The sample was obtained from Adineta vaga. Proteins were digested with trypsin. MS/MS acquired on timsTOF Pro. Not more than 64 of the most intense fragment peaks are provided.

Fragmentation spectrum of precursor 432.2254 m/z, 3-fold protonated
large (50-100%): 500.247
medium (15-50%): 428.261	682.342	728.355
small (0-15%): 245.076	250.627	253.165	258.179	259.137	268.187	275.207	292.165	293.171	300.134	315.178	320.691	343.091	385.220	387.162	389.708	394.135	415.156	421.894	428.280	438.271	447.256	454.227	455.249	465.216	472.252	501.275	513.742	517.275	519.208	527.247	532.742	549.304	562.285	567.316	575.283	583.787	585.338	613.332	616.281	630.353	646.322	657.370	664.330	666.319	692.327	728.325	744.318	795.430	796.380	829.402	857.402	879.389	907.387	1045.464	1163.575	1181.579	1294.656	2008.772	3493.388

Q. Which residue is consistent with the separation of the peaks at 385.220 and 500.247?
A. Delta = 115.027; match: aspartate (D) (residue mass 115.027).

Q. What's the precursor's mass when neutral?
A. Taking the proton mass 1.00728 off the m/z and then multiplying by 3 gives 1293.654 Da.

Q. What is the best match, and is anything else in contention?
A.
  IRDDIDEYKK, very strong

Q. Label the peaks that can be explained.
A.
| m/z | ion |
|---|---|
| 245.08 | internal DE |
| 250.63 | b4^2 |
| 253.17 | b2-17 |
| 258.18 | y2-17 |
| 275.21 | y2 |
| 292.17 | internal YK |
| 385.22 | b3 |
| 387.16 | internal RDD |
| 389.71 | y6-17^2 |
| 438.27 | y3 |
| 472.25 | a4 |
| 500.25 | b4 |
| 549.30 | y4-18 |
| 567.32 | y4 |
| 585.34 | a5 |
| 613.33 | b5 |
| 664.33 | y5-18 |
| 682.34 | y5 |
| 728.36 | b6 |
| 795.43 | y6 |
| 829.40 | a7 |
| 857.40 | b7 |
| 1163.58 | y9-18 |
| 1181.58 | y9 |

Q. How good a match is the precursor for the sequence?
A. Against the calculated m/z of 432.2261, the error is -1.6 ppm.